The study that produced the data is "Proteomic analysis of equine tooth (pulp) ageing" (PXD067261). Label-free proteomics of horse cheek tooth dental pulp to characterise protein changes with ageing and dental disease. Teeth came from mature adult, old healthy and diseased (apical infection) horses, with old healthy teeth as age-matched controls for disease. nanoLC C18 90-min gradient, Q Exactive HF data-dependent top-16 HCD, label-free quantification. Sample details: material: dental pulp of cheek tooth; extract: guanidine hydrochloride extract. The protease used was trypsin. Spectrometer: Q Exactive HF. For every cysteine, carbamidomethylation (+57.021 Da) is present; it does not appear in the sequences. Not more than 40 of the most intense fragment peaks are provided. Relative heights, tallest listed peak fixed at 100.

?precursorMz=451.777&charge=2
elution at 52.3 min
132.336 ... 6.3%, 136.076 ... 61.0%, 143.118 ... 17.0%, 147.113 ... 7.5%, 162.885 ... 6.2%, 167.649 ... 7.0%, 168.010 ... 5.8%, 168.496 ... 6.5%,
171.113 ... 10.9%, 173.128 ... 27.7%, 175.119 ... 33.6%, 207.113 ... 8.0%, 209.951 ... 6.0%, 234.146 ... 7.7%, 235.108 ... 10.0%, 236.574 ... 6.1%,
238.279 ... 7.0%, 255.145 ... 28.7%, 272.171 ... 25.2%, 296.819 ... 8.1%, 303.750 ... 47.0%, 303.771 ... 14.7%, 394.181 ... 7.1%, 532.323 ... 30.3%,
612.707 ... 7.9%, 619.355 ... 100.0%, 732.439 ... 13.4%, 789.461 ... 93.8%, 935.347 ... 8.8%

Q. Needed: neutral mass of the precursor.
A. Using (m/z − 1.00728) × 2, the mass is 901.539 Da.

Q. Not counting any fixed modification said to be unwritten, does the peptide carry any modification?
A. None to report.

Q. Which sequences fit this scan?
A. IGISFIPR (99%)

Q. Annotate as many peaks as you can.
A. 619.36 y5, 789.46 y7, 175.12 y1, 532.32 y4, 255.15 y2-NH3, 272.17 y2, 143.12 a2, 732.44 y6, 171.11 b2, 235.11 internal SF, 207.11 internal SF-CO